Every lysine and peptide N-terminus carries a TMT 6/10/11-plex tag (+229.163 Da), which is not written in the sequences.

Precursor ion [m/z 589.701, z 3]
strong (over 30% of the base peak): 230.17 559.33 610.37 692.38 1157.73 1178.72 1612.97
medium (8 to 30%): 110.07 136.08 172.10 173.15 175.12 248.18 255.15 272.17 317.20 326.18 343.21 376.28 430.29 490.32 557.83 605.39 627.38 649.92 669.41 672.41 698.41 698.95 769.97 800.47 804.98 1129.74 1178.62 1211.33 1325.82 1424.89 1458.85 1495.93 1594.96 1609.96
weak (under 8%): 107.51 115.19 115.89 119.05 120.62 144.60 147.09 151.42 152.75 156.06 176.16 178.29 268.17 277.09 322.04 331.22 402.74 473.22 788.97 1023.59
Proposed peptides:
  SLEIQKPAVAPR, firm, 99%
PTMs: only the fixed ones | Formula: C74[13C]8H141N19[15N]2O21 | Theoretical neutral mass: 1766.0820 Da | Cleavages seen: 10 of 11 | Neutral mass: 1766.081 Da
Ions assigned: 175.12 is y1, 230.17 is whole tag, 255.15 is y2-NH3, 268.17 is internal PAV, 272.17 is y2, 317.20 is b1, 326.18 is y3-NH3, 343.21 is y3, 430.29 is b2, 559.33 is b3, 610.37 is y6, 669.41 is y10++, 672.41 is b4, 800.47 is b5, 1129.74 is a6, 1157.73 is b6, 1325.82 is b8, 1424.89 is b9, 1495.93 is b10

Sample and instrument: The sample was obtained from Canis lupus familiaris. Proteins were digested with trypsin. Tandem mass spectra were obtained on Orbitrap Fusion Lumos.